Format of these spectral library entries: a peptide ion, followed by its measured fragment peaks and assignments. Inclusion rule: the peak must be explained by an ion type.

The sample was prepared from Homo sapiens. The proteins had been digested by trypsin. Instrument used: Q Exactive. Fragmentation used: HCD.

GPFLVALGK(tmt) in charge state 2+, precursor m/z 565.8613
<pre>
mz=120.081 rel_int=33 ann=immonium F
mz=155.082 rel_int=68 ann=b2
mz=217.134 rel_int=30 ann=internal PF-CO
mz=230.170 rel_int=58 ann=whole tag
mz=245.129 rel_int=22 ann=internal PF
mz=274.155 rel_int=22 ann=a3
mz=284.139 rel_int=9 ann=b3-H2O
mz=302.150 rel_int=58 ann=b3
mz=358.212 rel_int=9 ann=internal PFL
mz=376.276 rel_int=40 ann=y1
mz=387.239 rel_int=25 ann=a4
mz=415.234 rel_int=11 ann=b4
mz=433.298 rel_int=100 ann=y2
mz=546.382 rel_int=53 ann=y3
mz=617.419 rel_int=98 ann=y4
mz=716.488 rel_int=42 ann=y5
mz=829.574 rel_int=7 ann=y6
</pre>
Confidence: secure, 99%